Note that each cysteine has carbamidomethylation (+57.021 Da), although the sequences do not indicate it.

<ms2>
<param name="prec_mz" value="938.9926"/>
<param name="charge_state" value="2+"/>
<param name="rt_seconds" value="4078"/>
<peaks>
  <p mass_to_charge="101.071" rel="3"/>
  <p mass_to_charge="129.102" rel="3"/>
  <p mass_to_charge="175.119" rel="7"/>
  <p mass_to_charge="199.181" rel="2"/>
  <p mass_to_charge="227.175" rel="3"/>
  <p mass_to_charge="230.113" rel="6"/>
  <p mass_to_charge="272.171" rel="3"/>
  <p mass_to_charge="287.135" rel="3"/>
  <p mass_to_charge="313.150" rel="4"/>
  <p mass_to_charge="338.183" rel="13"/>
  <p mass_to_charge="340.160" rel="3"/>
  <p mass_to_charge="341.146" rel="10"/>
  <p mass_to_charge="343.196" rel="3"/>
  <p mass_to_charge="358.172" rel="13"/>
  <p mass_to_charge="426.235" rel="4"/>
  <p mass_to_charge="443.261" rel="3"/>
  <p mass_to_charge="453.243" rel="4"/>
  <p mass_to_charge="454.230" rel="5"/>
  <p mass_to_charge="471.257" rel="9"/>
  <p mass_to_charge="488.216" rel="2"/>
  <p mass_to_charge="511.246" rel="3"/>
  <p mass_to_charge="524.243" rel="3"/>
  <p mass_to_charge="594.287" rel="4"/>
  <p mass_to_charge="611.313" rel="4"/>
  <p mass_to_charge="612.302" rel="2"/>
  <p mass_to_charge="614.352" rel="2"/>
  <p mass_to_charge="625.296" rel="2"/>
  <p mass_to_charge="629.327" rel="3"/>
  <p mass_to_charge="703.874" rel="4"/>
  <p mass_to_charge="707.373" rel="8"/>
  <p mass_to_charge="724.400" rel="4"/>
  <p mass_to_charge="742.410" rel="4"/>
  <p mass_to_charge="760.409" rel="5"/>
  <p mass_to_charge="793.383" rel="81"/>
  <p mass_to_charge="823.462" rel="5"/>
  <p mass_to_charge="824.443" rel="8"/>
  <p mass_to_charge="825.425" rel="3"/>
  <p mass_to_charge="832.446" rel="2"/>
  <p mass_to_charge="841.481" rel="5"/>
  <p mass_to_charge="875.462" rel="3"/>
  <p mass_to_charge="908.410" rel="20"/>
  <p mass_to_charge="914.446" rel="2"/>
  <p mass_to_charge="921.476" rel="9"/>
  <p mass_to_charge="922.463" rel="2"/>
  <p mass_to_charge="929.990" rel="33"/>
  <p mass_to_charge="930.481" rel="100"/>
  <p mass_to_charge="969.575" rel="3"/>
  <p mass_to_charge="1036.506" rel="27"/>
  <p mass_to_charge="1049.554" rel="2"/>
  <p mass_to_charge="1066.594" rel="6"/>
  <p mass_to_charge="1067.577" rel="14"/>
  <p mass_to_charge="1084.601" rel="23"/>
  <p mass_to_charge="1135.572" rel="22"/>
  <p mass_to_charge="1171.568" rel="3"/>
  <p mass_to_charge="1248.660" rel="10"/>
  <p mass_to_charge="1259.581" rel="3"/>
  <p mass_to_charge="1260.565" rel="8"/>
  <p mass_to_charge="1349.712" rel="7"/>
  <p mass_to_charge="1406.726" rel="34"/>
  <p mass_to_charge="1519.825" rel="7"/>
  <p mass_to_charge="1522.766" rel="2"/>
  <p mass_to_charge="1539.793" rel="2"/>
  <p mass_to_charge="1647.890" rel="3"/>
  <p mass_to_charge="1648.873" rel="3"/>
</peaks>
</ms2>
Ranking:
1. QTGAIGTLVKDPATGEYR 0.99
Modified residues: none
Molecular formula: C81H133N23O28
Error: +0.9 ppm
Share of listed intensity explained: 88%
Backbone bonds with an ion: 14 of 17
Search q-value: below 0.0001
Residues whose order the peaks leave open: Q1-T2, P12-A13, G15-E16
Peaks accounted for:
175.119 → y1
338.183 → y2
524.243 → y4
625.296 → y5
793.383 → y7
908.410 → y8
1036.506 → y9
1135.572 → y10
1248.660 → y11
1349.712 → y12
1406.726 → y13
703.874 → y13²⁺
1519.825 → y14
760.409 → y14²⁺
1647.890 → y16
824.443 → y16²⁺
230.113 → b2
287.135 → b3
358.172 → b4
471.257 → b5
629.327 → b7
742.410 → b8
841.481 → b9
969.575 → b10
1084.601 → b11
1539.793 → b16
340.160 → b4-H2O
341.146 → b4-NH3
453.243 → b5-H2O
454.230 → b5-NH3
511.246 → b6-NH3
611.313 → b7-H2O
612.302 → b7-NH3
724.400 → b8-H2O
823.462 → b9-H2O
1066.594 → b11-H2O
1067.577 → b11-NH3
1522.766 → b16-NH3
101.071 → a1
443.261 → a5
929.990 → prec-H2O²⁺
930.481 → prec-NH3²⁺
343.196 → int(VKD)

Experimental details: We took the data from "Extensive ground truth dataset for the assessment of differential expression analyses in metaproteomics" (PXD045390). The proteins were cleaved with trypsin. How were the spectra acquired? On Orbitrap Exploris 480, using HCD.